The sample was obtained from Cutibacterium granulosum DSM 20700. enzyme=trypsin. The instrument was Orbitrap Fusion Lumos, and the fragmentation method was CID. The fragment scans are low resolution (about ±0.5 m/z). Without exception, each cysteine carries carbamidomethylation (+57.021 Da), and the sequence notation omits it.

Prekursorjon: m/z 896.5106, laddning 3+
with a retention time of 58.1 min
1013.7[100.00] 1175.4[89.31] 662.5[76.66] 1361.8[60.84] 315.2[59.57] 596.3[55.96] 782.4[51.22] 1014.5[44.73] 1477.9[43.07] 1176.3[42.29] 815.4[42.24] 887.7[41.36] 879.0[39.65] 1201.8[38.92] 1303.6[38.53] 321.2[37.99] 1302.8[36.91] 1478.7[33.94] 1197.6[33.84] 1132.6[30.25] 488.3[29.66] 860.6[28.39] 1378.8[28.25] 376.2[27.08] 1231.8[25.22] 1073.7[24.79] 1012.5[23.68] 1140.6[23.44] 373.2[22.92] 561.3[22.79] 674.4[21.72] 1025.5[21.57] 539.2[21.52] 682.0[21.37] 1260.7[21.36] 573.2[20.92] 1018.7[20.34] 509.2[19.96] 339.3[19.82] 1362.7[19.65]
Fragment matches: 321.2 [b3-H2O+] | 339.3 [b3+] | 373.2 [y3+] | 488.3 [y4+] | 509.2 [y9++] | 662.5 [b6+] | 815.4 [y7+] | 887.7 [b8+] | 1013.7 [y20++] | 1132.6 [y10+] | 1175.4 [y23++] | 1231.8 [y24++] | 1260.7 [y12+] | 1361.8 [y13+] | 1362.7 [y13+ isotope]
Leading candidate: KPLPLLPQGVGLITGADSDAQKDVVR (fairly confident)
Elemental formula: C119H203N33O37
Theoretical neutral mass: 2686.5018 Da
Error: +3.1 ppm
Cleavages seen: 11 of 25
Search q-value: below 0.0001
Protein's organism: Cutibacterium granulosum
Observed mass: 2686.510 Da